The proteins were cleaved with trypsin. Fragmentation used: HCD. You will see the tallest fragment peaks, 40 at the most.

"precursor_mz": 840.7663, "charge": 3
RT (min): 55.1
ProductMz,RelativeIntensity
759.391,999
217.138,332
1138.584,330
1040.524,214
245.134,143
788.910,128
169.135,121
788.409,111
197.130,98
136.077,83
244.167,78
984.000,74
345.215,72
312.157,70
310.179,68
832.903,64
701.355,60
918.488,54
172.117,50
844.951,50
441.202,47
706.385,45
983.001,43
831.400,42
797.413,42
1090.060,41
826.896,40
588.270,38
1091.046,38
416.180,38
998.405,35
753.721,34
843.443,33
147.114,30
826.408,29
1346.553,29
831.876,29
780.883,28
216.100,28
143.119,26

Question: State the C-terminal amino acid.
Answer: The residue is lysine (K).

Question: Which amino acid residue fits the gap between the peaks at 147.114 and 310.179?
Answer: Measured gap 163.065 versus residue mass 163.063: a match to tyrosine (Y).

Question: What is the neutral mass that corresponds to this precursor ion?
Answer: Mass (neutral) 2519.277 Da, computed as (m/z − 1.00728) × 3.

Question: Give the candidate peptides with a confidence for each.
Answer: MLPVDEFLPVMYNKHPVAEYK [0.99]

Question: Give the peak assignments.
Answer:
  136.077 immonium Y
  147.114 y_1
  169.135 int(PV-CO)
  197.130 int(PV)
  217.138 a_2
  245.134 b_2
  310.179 y_2
  312.157 int(PVD)
  441.202 int(PVDE)
  588.270 int(PVDEF)
  701.355 int(PVDEFL)
  706.385 y_6
  759.391 y_19^3
  788.409 y_13^2
  788.910 y_13^2 iso1
  843.443 y_7
  844.951 y_14^2
  918.488 y_15^2
  983.001 y_16^2
  1040.524 y_17^2
  1090.060 y_18^2
  1138.584 y_19^2